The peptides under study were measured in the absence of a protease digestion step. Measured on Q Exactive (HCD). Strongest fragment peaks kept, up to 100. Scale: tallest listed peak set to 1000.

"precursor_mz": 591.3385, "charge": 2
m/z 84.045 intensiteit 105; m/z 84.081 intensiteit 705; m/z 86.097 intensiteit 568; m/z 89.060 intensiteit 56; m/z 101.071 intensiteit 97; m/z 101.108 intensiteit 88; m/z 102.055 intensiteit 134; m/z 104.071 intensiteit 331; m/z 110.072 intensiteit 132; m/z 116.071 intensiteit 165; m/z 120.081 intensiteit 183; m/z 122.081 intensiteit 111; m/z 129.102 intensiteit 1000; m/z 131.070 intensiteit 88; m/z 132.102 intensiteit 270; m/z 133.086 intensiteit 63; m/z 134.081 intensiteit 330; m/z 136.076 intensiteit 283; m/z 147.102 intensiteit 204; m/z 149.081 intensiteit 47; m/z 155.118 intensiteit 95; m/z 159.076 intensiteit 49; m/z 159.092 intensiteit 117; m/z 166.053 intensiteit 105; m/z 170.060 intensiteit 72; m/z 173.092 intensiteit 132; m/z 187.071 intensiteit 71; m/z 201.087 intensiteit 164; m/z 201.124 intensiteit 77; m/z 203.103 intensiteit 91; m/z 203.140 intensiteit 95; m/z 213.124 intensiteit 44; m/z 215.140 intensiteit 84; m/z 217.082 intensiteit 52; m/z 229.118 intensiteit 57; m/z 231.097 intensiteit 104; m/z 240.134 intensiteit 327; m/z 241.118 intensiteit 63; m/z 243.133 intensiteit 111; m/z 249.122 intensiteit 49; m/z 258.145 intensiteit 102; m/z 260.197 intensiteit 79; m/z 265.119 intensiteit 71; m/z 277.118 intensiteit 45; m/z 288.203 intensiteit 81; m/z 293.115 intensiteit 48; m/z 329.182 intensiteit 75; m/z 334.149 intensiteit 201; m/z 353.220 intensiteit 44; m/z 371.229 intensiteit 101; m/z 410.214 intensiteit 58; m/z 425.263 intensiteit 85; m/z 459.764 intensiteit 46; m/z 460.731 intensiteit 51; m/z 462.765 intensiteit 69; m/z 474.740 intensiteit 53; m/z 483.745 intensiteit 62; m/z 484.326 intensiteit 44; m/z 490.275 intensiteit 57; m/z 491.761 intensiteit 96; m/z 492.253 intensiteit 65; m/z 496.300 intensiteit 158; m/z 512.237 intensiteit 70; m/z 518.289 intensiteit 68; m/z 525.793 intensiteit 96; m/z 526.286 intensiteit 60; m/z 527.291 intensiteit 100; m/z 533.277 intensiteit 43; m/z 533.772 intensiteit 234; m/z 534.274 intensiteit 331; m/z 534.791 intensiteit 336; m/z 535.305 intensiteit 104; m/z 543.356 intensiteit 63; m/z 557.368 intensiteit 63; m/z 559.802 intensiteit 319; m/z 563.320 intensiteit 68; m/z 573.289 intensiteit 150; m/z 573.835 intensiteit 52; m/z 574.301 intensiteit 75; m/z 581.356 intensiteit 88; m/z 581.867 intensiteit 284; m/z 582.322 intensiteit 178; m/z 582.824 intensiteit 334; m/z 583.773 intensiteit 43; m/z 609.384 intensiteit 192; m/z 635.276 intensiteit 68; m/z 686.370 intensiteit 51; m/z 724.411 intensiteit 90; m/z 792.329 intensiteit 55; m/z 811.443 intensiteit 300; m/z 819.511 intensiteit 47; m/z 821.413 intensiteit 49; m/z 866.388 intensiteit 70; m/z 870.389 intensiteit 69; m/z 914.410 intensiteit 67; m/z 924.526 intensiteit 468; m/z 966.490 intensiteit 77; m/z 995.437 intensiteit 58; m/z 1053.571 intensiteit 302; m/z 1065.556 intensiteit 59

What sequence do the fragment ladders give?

The 2+ precursor at m/z 591.3385 corresponds to a neutral mass of 1180.662 Da.

y series (read from the C-terminus; start 19.018, water plus a proton):
y1 132.102: +113.084 = L/I
y2 288.203: +156.101 = R
y3 425.263: +137.060 = H
y4 496.300: +71.037 = A
y5 609.384: +113.084 = L/I
y6 724.411: +115.027 = D
y7 811.443: +87.032 = S
y8 924.526: +113.083 = L/I
y9 1053.571: +129.045 = E
Gap between the last y ion and the whole peptide (MH+): 128.10 = K

b ions read from the N-terminal end; the starting point is a proton (1.007):
b2 258.145: +257.138 = a gap that could be E + K, or R + T
b3 371.229: +113.084 = L/I
b5 573.289: +202.060 = a gap that could be A + M, or C + V, or D + S
b6 686.370: +113.081 = L/I

KELSDIAHRI is the matched peptide, and its calculated mass is 1180.656 Da. The masses do not tell L from I, so that choice is not read from the ladders.

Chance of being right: 99%
Explained peaks:
| m/z | ion |
|---|---|
| 84.05 | imm(E-H2O) |
| 84.08 | imm(K-NH3) |
| 86.10 | imm(L/I) |
| 101.11 | a1 |
| 102.06 | imm(E) |
| 110.07 | imm(H) |
| 132.10 | y1 |
| 240.13 | b2-H2O |
| 241.12 | b2-NH3 |
| 258.15 | b2 |
| 288.20 | y2 |
| 353.22 | b3-H2O |
| 371.23 | b3 |
| 425.26 | y3 |
| 462.77 | y8++ |
| 496.30 | y4 |
| 518.29 | y9-H2O++ |
| 525.79 | b9++ |
| 527.29 | y9++ |
| 573.29 | b5 |
| 582.82 | precursor-NH3++ |
| 609.38 | y5 |
| 686.37 | b6 |
| 724.41 | y6 |
| 811.44 | y7 |
| 924.53 | y8 |
| 1053.57 | y9 |